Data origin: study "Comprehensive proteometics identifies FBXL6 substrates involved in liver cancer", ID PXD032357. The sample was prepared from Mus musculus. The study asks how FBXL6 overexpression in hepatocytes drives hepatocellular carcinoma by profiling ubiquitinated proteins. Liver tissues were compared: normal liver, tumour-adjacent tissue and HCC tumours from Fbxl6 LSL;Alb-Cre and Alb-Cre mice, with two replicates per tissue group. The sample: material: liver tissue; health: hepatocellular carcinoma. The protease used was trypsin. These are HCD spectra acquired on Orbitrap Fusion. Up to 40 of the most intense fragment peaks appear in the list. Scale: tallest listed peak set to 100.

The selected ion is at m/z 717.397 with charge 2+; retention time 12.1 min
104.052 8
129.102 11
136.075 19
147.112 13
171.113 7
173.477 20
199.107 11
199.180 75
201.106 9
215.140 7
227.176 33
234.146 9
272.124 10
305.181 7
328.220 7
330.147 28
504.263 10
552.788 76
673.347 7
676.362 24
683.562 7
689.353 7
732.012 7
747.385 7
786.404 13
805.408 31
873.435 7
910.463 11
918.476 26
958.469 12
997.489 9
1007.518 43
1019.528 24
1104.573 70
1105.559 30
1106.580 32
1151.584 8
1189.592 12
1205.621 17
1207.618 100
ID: IITSTLEK(+114.04)EASK
Certainty: 0.99
Close rivals: none
PTMs: a diglycine remnant of ubiquitin on K8 | Elemental formula: C61H108N16O23 | Calculated mass: 1432.7773 Da | Explained intensity: 47% | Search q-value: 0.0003 | Organism: Mus musculus | Residues whose order the peaks leave open: K8-E9
Assignments:
ion	m/z
y10	1207.618
a2	199.180
b2	227.176
y9	1106.580
y6	805.408
y7	918.476
y5	676.362
y8	1019.528
y1	147.112
y10-18	1189.592
y1-18	129.102
y2	234.146
internal IT	215.140
y3	305.181
b3	328.220